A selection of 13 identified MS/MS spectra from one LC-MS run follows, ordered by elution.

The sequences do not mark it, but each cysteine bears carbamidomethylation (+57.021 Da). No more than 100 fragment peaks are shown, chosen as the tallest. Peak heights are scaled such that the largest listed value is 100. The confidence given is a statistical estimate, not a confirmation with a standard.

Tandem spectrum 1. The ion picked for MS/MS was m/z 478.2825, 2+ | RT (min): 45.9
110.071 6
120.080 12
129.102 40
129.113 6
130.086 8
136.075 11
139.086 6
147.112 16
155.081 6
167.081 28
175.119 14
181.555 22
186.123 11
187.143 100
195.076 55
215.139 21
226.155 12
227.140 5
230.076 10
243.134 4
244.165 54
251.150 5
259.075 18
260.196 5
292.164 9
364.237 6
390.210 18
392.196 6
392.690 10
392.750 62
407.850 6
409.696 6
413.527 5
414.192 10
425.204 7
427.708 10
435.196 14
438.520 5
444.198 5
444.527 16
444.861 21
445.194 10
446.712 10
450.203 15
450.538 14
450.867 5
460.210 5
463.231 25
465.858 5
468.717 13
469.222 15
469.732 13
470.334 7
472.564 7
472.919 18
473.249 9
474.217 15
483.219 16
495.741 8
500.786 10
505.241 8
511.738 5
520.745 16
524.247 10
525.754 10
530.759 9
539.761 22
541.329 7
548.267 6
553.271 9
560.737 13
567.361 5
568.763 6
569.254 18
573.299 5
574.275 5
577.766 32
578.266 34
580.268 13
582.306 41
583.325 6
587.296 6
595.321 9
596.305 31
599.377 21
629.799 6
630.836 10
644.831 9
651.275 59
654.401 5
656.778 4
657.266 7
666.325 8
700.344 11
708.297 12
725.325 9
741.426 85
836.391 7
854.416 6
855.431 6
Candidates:
* TISSGIHLK: almost certain
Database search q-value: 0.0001; Organism: Mus musculus; Precursor neutral mass: 954.550 Da
Marked peaks: 110.071 immonium H, 129.102 y1-H2O, 130.086 y1-NH3, 147.112 y1, 187.143 a2, 215.139 b2, 260.196 y2, 567.361 y5, 654.401 y6, 741.426 y7
Apparently also in the isolation window: YRDTDGKELLPK, charge 3, m/z 478.92; its peaks: 244.165 y2, 435.196 b3, 470.334 y4, 599.377 y5, 651.275 b5, 708.297 b6, 836.391 b7

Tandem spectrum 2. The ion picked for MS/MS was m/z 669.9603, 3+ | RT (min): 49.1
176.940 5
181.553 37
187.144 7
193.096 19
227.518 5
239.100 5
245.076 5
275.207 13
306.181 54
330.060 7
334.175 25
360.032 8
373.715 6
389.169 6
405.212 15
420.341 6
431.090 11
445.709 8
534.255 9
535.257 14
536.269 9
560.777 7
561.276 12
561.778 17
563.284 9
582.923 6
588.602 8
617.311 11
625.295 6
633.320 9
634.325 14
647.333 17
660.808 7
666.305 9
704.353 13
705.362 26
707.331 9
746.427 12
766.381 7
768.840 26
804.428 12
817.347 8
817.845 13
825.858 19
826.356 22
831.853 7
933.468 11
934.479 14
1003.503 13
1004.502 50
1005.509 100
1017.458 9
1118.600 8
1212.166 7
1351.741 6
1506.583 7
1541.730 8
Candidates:
* EDLNCQEEEDPM(ox)NKLK: highly likely
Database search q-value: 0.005; Organism: Mus musculus; Precursor neutral mass: 2006.859 Da
Marked peaks: 245.076 b2, 373.715 y6++, 588.602 y14+++, 746.427 y6, 768.840 y12++, 817.347 y13-NH3++, 817.845 y13-NH3++ M+1, 825.858 y13++, 826.356 y13++ M+1

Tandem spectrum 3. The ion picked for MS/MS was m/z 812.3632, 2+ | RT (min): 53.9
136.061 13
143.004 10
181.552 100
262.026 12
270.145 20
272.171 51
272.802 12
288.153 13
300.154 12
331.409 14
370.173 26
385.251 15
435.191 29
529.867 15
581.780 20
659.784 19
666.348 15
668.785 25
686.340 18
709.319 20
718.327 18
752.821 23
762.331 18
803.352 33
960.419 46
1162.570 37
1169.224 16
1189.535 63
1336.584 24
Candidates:
* TSVM(ox)TQDDSEELPR: highly likely
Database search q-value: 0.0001; Organism: Mus musculus; Precursor neutral mass: 1622.712 Da
Marked peaks: 270.145 b3-H2O, 272.171 y2, 288.153 b3, 385.251 y3, 435.191 b4, 659.784 y11-H2O++, 668.785 y11++, 709.319 y12-H2O++, 718.327 y12++, 752.821 y13-H2O++, 803.352 p-H2O++, 960.419 y8, 1189.535 y10, 1336.584 y11

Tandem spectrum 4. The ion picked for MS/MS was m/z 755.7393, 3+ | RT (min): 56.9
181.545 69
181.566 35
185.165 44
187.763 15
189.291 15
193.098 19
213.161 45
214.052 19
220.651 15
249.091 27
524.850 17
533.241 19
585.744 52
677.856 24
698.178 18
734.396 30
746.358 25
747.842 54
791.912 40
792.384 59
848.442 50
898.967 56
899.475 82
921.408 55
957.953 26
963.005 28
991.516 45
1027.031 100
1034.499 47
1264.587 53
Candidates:
* VLAGQTLDINM(ox)AGEPKPNRPK: highly likely
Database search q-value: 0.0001; Organism: Mus musculus; Precursor neutral mass: 2264.196 Da
Marked peaks: 185.165 a2, 213.161 b2, 677.856 y12++, 734.396 y13++, 791.912 y14++, 848.442 y15++, 898.967 y16++, 899.475 y16++ M+1, 963.005 y17++, 991.516 y18++, 1027.031 y19++

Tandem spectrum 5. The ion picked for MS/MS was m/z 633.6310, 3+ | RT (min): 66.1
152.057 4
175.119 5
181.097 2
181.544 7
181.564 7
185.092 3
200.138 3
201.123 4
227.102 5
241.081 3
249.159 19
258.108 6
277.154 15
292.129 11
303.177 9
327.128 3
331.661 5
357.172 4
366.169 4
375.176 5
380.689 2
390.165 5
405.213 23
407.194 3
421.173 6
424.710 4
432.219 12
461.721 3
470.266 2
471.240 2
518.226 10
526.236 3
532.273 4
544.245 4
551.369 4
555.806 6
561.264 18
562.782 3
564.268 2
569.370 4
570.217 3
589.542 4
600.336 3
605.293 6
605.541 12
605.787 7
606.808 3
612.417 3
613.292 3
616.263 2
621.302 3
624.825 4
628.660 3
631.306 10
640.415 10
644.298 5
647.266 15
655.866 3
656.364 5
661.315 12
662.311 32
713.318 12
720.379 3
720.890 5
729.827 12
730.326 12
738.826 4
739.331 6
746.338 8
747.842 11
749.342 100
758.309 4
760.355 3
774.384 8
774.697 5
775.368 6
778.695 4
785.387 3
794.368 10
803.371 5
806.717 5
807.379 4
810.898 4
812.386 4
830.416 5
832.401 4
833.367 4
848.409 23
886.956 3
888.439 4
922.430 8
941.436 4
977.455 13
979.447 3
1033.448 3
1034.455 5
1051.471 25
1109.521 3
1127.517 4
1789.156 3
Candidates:
* LYQPEYQEVSTEEQR: almost certain
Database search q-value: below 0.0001; Organism: Mus musculus; Precursor neutral mass: 1897.871 Da
Marked peaks: 175.119 y1, 227.102 int PE, 249.159 a2, 258.108 int QE, 277.154 b2, 292.129 int YQ, 303.177 y2, 331.661 y5++, 366.169 y6-H2O++, 375.176 y6++, 390.165 int PEY, 405.213 b3, 421.173 int EYQ, 424.710 y7++, 432.219 y3, 518.226 int YQPE, 561.264 y4, 613.292 b5-H2O, 631.306 b5, 644.298 y5-H2O, 647.266 int PEYQE, 662.311 y5, 738.826 y12-H2O++, 739.331 y12-NH3++, 746.338 int PEYQEV, 747.842 y12++, 749.342 y6, 794.368 b6, 848.409 y7, 922.430 b7, 977.455 y8, 1034.455 b8-NH3, 1051.471 b8

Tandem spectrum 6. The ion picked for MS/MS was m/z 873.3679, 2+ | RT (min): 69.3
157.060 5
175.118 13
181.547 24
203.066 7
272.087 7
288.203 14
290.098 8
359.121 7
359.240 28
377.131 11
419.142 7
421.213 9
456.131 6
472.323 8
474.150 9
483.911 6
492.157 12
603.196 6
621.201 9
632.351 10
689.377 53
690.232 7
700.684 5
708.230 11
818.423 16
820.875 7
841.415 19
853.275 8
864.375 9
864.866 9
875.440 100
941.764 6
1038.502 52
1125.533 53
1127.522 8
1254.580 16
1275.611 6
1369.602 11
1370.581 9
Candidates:
* SSDSDESYGEGCIALR: almost certain
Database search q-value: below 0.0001; Organism: Mus musculus; Precursor neutral mass: 1744.721 Da
Marked peaks: 157.060 b2-H2O, 175.118 y1, 203.066 int SD, 272.087 b3-H2O, 288.203 y2, 290.098 b3, 359.121 b4-H2O, 359.240 y3, 377.131 b4, 419.142 int SDES, 472.323 y4, 474.150 b5-H2O, 492.157 b5, 603.196 b6-H2O, 621.201 b6, 632.351 y5, 689.377 y6, 708.230 b7, 818.423 y7, 853.275 b8-H2O, 875.440 y8, 1038.502 y9, 1125.533 y10, 1254.580 y11, 1369.602 y12

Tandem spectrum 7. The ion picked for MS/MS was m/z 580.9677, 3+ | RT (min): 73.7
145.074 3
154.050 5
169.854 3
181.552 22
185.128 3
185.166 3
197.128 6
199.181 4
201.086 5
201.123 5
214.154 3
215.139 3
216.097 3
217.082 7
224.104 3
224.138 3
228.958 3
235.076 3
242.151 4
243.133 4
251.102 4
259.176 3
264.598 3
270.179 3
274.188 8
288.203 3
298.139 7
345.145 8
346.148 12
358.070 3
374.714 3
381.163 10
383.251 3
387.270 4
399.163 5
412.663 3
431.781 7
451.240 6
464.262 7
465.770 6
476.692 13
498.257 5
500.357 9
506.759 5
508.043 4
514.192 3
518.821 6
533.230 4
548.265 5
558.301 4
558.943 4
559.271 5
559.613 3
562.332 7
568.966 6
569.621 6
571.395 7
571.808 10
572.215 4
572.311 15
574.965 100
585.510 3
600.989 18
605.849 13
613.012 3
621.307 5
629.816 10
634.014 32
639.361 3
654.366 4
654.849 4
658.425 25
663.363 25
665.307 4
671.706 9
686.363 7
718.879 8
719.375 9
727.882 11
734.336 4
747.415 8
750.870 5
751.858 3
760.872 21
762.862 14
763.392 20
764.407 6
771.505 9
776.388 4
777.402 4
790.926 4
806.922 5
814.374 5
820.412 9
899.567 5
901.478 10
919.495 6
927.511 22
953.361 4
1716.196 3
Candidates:
* QSAEDSSHQISALVLR: almost certain
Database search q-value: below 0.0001; Organism: Mus musculus; Precursor neutral mass: 1739.881 Da
Marked peaks: 216.097 b2, 288.203 y2, 387.270 y3, 412.663 b8-H2O++, 476.692 b9-H2O++, 500.357 y4, 518.821 y9++, 533.230 b10-H2O++, 562.332 y10++, 571.395 y5, 574.965 p-H2O+++, 605.849 y11++, 654.366 y12-H2O++, 654.849 y12-NH3++, 658.425 y6, 663.363 y12++, 718.879 y13-H2O++, 719.375 y13-NH3++, 727.882 y13++, 763.392 y14++, 771.505 y7, 806.922 y15++, 899.567 y8, 953.361 b9-NH3

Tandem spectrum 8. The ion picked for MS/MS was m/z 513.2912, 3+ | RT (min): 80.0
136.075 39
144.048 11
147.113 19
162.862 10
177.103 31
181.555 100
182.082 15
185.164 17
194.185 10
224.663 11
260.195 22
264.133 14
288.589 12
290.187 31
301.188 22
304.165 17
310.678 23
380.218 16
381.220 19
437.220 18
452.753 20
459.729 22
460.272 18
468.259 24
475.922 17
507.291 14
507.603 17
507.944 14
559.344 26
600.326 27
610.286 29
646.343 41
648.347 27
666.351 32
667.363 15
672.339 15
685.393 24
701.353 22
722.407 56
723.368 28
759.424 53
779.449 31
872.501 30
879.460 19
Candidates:
* RPVDPTLLEELQK: highly likely
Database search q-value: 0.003; Organism: Mus musculus; Precursor neutral mass: 1536.852 Da
Marked peaks: 147.113 y1, 380.218 y6++, 381.220 b7-H2O++, 468.259 b4, 507.291 p-H2O+++, 646.343 y5, 648.347 b6-H2O, 666.351 b6, 759.424 y6, 779.449 b7, 872.501 y7
Apparently also in the isolation window: FGVLSDNFK, charge 2, m/z 513.77; its peaks: 304.165 b3, 610.286 y5, 723.368 y6, 879.460 y8

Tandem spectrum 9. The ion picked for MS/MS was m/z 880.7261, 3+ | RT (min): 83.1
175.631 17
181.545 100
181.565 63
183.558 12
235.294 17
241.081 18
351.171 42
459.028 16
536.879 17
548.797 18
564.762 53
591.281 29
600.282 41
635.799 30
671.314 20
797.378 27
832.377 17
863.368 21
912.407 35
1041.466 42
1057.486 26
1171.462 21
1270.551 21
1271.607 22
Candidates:
* LREEEVDADAAAAEEEDGEFLGM(ox)K: highly likely
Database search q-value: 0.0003; Organism: Mus musculus; Precursor neutral mass: 2639.156 Da
Marked peaks: 351.171 y3, 564.762 b10++, 591.281 b11-H2O++, 600.282 b11++, 635.799 b12++, 671.314 b13++, 797.378 y7, 912.407 y8, 1041.466 y9, 1057.486 b9

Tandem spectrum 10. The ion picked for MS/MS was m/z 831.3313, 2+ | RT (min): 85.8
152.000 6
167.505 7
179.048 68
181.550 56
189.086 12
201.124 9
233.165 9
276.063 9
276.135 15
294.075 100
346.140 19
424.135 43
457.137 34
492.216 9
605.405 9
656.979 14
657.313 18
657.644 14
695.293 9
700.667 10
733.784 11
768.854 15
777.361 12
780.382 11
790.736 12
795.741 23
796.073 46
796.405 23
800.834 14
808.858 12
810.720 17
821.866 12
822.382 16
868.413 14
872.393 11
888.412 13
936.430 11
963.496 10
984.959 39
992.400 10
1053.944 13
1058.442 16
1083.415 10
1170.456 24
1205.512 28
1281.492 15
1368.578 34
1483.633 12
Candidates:
* DTFQSGAHVDFYDC: highly likely
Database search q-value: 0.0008; Organism: Mus musculus; Precursor neutral mass: 1660.648 Da
Marked peaks: 179.048 y1, 189.086 a2, 276.063 y2-H2O, 276.135 int FQ, 294.075 y2, 346.140 b3-H2O, 457.137 y3, 492.216 b4, 733.784 b13-NH3++, 1058.442 b10, 1083.415 y9, 1170.456 y10, 1205.512 b11, 1281.492 y11-NH3, 1368.578 b12, 1483.633 b13

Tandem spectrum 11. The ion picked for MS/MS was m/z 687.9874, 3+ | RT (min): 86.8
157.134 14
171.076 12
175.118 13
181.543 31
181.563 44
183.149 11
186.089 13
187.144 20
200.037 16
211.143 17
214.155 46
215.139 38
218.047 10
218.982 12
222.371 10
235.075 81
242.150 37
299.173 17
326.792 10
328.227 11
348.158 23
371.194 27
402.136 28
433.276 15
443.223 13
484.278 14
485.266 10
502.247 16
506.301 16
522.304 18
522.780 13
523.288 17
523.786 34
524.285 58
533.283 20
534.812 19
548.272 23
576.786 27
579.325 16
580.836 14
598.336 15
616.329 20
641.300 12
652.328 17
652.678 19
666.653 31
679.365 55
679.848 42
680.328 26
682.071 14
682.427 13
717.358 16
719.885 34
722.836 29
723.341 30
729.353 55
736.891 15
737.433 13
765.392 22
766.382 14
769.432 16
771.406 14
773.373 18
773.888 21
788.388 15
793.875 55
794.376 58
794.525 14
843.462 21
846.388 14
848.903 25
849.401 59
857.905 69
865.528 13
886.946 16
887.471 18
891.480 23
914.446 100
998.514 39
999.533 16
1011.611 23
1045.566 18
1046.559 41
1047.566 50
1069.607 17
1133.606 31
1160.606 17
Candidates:
* SM(ox)IQEVDEDFDSKLSFR: almost certain
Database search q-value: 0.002; Organism: Mus musculus; Precursor neutral mass: 2060.940 Da
Marked peaks: 171.076 b2-CH4SO, 175.118 y1, 235.075 b2, 348.158 b3, 371.194 int IQE, 522.304 y4, 666.653 p-CH4SO+++, 729.353 y12++, 737.433 y6, 793.875 y13++, 794.376 y13++ M+1, 848.903 y14-H2O++, 849.401 y14-NH3++, 857.905 y14++, 914.446 y15++, 999.533 y8

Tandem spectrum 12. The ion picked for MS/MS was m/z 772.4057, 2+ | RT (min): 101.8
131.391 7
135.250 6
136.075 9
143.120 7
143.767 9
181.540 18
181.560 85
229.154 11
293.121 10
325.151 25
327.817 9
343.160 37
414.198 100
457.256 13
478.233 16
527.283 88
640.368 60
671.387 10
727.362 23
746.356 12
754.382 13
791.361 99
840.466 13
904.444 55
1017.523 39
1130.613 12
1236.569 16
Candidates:
* (ac)-AASAALILPESPSM(ox)K: highly likely
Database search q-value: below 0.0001; Organism: Mus musculus; Precursor neutral mass: 1542.797 Da
Marked peaks: 325.151 b4-H2O, 343.160 b4, 414.198 b5, 478.233 y4, 527.283 b6, 640.368 b7, 727.362 y7-CH4SO, 791.361 y7, 904.444 y8, 1017.523 y9, 1130.613 y10

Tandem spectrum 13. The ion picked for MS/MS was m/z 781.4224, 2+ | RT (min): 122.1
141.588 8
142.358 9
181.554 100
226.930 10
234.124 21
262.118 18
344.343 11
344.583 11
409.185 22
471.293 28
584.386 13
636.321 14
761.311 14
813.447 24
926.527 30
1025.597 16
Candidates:
* NFFQVLDNLPNLK: almost certain
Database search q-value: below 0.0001; Organism: Mus musculus; Precursor neutral mass: 1560.830 Da
Marked peaks: 234.124 a2, 262.118 b2, 409.185 b3, 471.293 y4, 584.386 y5, 636.321 b5, 813.447 y7, 926.527 y8, 1025.597 y9

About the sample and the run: The sample originates from Mus musculus. Immortalized mouse bone-marrow-derived macrophages were stimulated with hexa-acylated Kdo2-lipid A or tetra-acylated lipid IVa extracellularly, by transfection, or by Pam3CSK4 priming followed by transfection (non-canonical inflammasome stimulation), and profiled by label-free proteomics. These runs are a pilot comparing acyloxyacyl hydrolase (AOAH) knockout and wild-type macrophages under double stimulation with Kdo2-lipid A. Conditions of this sample: strain: immortalized bone-marrow-derived macrophages (iBMDM); material: cells; genotype: wild type; treatment: Pam3CSK4 priming then transfected Kdo2-lipid A (double stimulation); time: 6 h priming then 24 h transfection. Protease: trypsin. Instrument: LTQ Orbitrap Elite; fragmentation: HCD.